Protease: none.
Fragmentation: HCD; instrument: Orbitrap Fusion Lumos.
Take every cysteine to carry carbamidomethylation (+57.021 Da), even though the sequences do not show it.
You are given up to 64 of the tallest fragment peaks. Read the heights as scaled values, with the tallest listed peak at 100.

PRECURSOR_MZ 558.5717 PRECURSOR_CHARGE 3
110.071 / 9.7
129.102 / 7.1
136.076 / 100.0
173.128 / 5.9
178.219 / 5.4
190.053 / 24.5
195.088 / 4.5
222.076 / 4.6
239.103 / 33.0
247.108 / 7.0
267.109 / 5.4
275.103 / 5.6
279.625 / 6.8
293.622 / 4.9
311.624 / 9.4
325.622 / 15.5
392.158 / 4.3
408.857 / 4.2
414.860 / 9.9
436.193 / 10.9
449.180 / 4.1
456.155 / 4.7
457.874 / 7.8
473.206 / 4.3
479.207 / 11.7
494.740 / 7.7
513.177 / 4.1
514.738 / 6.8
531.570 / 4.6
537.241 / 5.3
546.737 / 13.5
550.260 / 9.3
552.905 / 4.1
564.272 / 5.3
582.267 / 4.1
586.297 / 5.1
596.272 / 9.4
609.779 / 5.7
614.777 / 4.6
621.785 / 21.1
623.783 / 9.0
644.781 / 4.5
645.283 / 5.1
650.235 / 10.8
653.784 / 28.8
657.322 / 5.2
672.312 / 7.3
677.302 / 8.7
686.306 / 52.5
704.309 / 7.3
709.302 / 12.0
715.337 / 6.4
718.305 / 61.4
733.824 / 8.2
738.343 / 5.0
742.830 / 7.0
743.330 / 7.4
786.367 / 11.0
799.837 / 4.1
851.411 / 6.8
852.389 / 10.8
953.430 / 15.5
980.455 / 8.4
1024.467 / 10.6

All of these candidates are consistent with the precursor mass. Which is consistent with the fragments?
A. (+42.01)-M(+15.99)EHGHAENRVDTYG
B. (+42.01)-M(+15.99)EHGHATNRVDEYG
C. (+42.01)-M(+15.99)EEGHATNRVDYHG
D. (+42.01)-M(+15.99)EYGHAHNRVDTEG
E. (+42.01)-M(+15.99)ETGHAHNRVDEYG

Option B.

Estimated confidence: secure, 99%
Peak identities: 110.071 -> imm. H; 136.076 -> imm. Y; 190.053 -> b1; 195.088 -> int HG; 239.103 -> y2; 267.109 -> int EH; 325.622 -> b5++; 392.158 -> b3-CH4SO; 449.180 -> b4-CH4SO; 456.155 -> b3; 513.177 -> b4; 537.241 -> p-CH4SO+++; 546.737 -> b9++; 596.272 -> b10++; 609.779 -> y11++; 644.781 -> b11-H2O++; 645.283 -> b11-H2O++ 13C; 650.235 -> b5; 653.784 -> b11++; 709.302 -> b12-H2O++; 718.305 -> b12++; 733.824 -> y13-H2O++; 738.343 -> y6; 742.830 -> y13++; 743.330 -> y13++ 13C; 799.837 -> b13++; 852.389 -> y7; 953.430 -> y8; 1024.467 -> y9